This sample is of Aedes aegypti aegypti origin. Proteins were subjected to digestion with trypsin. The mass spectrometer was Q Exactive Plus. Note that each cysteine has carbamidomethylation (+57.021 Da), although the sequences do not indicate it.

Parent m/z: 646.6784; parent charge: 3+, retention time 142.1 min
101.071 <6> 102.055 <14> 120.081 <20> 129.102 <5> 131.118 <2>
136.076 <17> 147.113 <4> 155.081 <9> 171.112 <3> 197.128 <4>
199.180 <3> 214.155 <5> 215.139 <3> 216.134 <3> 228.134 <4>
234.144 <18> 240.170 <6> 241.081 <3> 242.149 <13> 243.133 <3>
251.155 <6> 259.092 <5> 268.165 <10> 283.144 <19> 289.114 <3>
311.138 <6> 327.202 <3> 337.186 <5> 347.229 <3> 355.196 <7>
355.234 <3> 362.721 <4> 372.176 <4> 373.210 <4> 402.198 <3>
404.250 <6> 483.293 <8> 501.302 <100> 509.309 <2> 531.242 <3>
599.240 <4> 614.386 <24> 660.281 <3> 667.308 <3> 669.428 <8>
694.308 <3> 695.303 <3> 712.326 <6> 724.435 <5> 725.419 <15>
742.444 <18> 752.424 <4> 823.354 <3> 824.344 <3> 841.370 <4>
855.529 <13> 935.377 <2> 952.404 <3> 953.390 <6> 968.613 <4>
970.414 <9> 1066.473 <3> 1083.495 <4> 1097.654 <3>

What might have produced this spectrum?
FYSSNLEELLQIPGISK 99%

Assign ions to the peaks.
- 101.071: imm Q
- 102.055: imm E
- 120.081: imm F
- 129.102: y1-H2O+
- 136.076: imm Y
- 147.113: y1+
- 155.081: int. PG
- 171.112: int. GI
- 215.139: int. LE-CO
- 216.134: y2-H2O+
- 228.134: int. NL
- 234.144: y2+
- 241.081: int. EE-H2O
- 242.149: y5-H2O++
- 243.133: int. LE
- 251.155: y5++
- 259.092: int. EE
- 268.165: int. IPG
- 283.144: a2+
- 289.114: int. SSN
- 311.138: b2+
- 347.229: y3+
- 355.196: int. PGIS
- 355.234: int. LLQ
- 362.721: y7-H2O++
- 372.176: int. LEE
- 402.198: int. SSNL
- 404.250: y4+
- 483.293: y5-H2O+
- 501.302: y5+
- 599.240: b5+
- 614.386: y6+
- 695.303: b6-NH3+
- 712.326: b6+
- 724.435: y7-H2O+
- 725.419: y7-NH3+
- 742.444: y7+
- 823.354: b7-H2O+
- 824.344: b7-NH3+
- 841.370: b7+
- 855.529: y8+
- 952.404: b8-H2O+
- 953.390: b8-NH3+
- 968.613: y9+
- 970.414: b8+
- 1066.473: b9-NH3+
- 1083.495: b9+
- 1097.654: y10+

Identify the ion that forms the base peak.
That peak, m/z 501.302, is y5+: the last 5 residues (PGISK), charge 1+.